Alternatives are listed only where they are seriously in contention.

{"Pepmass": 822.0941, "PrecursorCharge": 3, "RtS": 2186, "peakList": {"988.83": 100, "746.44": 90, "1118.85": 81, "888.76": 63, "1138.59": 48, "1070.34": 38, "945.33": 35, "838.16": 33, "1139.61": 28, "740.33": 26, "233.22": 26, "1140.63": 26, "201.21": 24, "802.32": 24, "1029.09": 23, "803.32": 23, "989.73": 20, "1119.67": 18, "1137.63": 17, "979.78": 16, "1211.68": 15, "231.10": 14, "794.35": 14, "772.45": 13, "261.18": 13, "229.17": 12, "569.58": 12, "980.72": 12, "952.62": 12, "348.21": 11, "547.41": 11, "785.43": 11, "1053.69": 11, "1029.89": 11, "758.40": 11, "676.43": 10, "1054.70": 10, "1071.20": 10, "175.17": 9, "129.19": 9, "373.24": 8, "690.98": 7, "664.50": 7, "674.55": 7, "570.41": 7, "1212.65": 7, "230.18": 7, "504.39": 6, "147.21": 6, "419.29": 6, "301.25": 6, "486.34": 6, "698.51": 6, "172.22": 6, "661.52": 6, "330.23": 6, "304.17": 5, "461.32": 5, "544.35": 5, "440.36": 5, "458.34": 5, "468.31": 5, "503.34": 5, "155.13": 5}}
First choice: VEPYSLTAQQSSLIREDKSNAK (99%)
PTMs: none
Formula: C105H174N30O38
Theoretical neutral mass: 2463.2605 Da
Mass error: -0.0 ppm
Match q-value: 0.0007
Protein match: E3 ubiquitin-protein ligase UHRF1 (UHRF1, Q96T88)
Position in protein: 671-692
Species: Homo sapiens
Observed mass: 2463.260 Da
Order taken from the database: V1-E2, S11-D17, S19-A21
Explained peaks: [(988.83, "y18^2+"), (746.44, "y20^3+"), (1118.85, "y20^2+"), (888.76, "y16^2+"), (1070.34, "y19^2+"), (945.33, "y17^2+"), (838.16, "y15^2+"), (201.21, "a2 or y2-17"), (802.32, "y14^2+"), (772.45, "b7-18"), (229.17, "b2"), (547.41, "y5"), (129.19, "y1-18"), (674.55, "y12^2+"), (147.21, "y1"), (419.29, "y4"), (461.32, "a4")]

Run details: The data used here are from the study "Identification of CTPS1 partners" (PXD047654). This sample is of Homo sapiens origin. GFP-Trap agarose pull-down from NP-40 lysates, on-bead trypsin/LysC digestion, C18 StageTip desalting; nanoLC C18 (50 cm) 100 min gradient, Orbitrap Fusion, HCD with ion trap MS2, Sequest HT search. Conditions of this sample: strain: HEK293T; material: cells; extract: GFP-Trap immunoprecipitate, on-bead tryptic digest. The proteins underwent trypsin digestion. The fragmentation method was HCD, and the measurements were made on Orbitrap Fusion. Low-resolution MS/MS; allow 0.5 m/z on fragment masses.